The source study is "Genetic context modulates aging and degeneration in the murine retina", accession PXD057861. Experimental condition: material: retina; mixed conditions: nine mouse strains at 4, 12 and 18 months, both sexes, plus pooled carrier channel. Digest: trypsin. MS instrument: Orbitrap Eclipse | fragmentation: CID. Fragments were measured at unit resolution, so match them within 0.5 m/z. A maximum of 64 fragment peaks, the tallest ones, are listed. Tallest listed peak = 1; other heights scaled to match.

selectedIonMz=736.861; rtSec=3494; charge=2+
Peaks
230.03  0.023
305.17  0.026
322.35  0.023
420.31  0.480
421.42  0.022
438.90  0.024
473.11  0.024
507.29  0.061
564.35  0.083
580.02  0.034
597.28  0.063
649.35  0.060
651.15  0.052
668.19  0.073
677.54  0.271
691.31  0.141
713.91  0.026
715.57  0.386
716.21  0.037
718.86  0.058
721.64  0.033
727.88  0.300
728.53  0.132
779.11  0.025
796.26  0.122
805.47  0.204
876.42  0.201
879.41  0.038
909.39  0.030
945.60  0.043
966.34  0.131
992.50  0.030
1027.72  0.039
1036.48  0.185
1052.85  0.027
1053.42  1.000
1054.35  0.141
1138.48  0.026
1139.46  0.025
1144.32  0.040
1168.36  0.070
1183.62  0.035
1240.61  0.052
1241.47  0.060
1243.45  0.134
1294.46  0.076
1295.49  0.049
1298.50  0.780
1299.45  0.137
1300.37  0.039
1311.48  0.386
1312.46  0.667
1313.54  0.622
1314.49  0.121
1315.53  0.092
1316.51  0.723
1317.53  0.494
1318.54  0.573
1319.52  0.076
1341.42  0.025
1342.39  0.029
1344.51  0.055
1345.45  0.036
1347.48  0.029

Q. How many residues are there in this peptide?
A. Residues: 10.

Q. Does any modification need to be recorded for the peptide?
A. Yes - a TMTpro tag on the N-terminus and carbamidomethylation on C7.

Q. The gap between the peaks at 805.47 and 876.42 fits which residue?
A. Gap of 70.95 observed, consistent with residue mass 71.04 for alanine (A).

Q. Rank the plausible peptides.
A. [TMTpro]-DSGIQAC[Carbamidomethyl]FDR [confident, 99%]

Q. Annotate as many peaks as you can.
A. y9 at 1053.42 | b9 at 1298.50 | b1 at 420.31 | precursor-18^2+ at 727.88 | b4 at 677.54 | b5 at 805.47 | b6 at 876.42 | b7 at 1036.48 | y9 isotope at 1054.35 | b9 isotope at 1299.45 | y8 at 966.34 | y6 at 796.26 | b3 at 564.35 | y5 at 668.19 | y4 at 597.28 | b2 at 507.29 | a4 at 649.35 | y5-17 at 651.15 | b8 at 1183.62 | y7 at 909.39 | b1 isotope at 421.42

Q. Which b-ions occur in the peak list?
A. b1, b2, b3, b4, b5, b6, b7, b8 and b9.